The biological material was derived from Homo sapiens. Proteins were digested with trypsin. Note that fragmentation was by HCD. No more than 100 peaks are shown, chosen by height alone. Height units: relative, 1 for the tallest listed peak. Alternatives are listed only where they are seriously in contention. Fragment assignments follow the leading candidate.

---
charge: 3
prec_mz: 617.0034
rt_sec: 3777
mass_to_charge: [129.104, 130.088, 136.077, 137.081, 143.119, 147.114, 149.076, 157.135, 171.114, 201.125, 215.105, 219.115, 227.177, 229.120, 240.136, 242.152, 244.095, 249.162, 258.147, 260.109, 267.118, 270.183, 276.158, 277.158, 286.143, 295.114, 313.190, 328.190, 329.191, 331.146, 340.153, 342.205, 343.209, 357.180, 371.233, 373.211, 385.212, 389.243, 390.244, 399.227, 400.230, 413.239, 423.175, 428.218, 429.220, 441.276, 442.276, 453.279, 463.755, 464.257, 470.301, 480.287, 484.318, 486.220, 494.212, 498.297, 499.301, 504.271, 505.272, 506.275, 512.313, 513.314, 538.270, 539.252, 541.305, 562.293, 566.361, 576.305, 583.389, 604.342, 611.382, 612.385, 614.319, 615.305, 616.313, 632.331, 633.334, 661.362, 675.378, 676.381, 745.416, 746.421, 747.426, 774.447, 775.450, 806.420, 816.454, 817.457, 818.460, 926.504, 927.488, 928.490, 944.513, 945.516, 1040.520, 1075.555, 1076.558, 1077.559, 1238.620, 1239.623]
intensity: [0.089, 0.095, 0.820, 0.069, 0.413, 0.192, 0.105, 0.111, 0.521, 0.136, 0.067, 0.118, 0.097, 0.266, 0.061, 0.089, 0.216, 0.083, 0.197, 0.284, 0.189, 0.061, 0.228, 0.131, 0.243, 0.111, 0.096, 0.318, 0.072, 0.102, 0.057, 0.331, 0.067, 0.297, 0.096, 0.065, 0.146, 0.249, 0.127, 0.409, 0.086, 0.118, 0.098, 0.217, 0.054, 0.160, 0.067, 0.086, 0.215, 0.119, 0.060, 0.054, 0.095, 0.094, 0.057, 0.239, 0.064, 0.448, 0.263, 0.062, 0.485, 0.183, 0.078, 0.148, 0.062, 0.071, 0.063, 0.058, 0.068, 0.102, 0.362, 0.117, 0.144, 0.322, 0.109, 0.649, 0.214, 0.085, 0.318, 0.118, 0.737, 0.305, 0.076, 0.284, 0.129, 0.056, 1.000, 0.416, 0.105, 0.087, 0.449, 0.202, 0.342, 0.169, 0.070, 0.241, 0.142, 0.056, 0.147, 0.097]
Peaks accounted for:
147.11 y1+ +K
276.16 y2+ +E
389.24 y3+ +I
504.27 y4+ +D
632.33 y5+ +Q
745.42 y6+ +I
373.21 y6++
816.45 y7+ +A
944.51 y8+ +Q
1075.56 y9+ +M
1238.62 y10+ +Y
171.11 b2+ +VA
270.18 b3+ +V
385.21 b4+ +D
498.30 b5+ +L
611.38 b6+ +L
774.45 b7+ +Y
129.10 y1-H2O+
130.09 y1-NH3+
258.15 y2-H2O+
371.23 y3-H2O+
614.32 y5-H2O+
615.31 y5-NH3+
926.50 y8-H2O+
927.49 y8-NH3+
463.76 y8-H2O++
480.29 b5-H2O+
143.12 a2+
470.30 a5+
583.39 a6+
201.13 internal-DL-CO
215.11 internal-VD
227.18 internal-LL
229.12 internal-DL
242.15 internal-IQ
244.10 internal-QD
249.16 internal-LY-CO
260.11 internal-MQ
267.12 internal-YM-CO
277.16 internal-LY
286.14 internal-AVD
295.11 internal-YM
313.19 internal-QAI
328.19 internal-VDL
331.15 internal-MQA
342.21 internal-DLL
357.18 internal-IQD
390.24 internal-LLY
399.23 internal-AVDL
423.18 internal-YMQ
428.22 internal-AIQD
441.28 internal-VDLL
486.22 internal-QDIE
494.21 internal-YMQA
505.27 internal-DLLY
136.08 Imm-Y
137.08 Imm-Y M+1
329.19 internal-VDL M+1
343.21 internal-DLL M+1
400.23 internal-AVDL M+1
429.22 internal-AIQD M+1
442.28 internal-VDLL M+1
464.26 y8-H2O++ M+1
499.30 b5+ M+1
506.28 internal-DLLY M+1
612.39 b6+ M+1
616.31 y5-NH3+ M+1
633.33 y5+ M+1
746.42 y6+ M+1
747.43 y6+ M+2
775.45 b7+ M+1
817.46 y7+ M+1
818.46 y7+ M+2
928.49 y8-NH3+ M+1
945.52 y8+ M+1
1076.56 y9+ M+1
1077.56 y9+ M+2
1239.62 y10+ M+1
Top candidate: VAVDLLYMQAIQDIEK
Estimated probability: 0.99
Alternative assignments: none found
Modified residues: none
Calculated monoisotopic mass: 1847.9703 Da
Precursor error: +9.8 ppm
Intensity explained: 86%
Backbone bonds with an ion: 14 of 15
Protein match: Sorting nexin-31 (SNX31, Q8N9S9)
Location: 219-234
Protein's organism: Homo sapiens
Precursor neutral mass: 1847.988 Da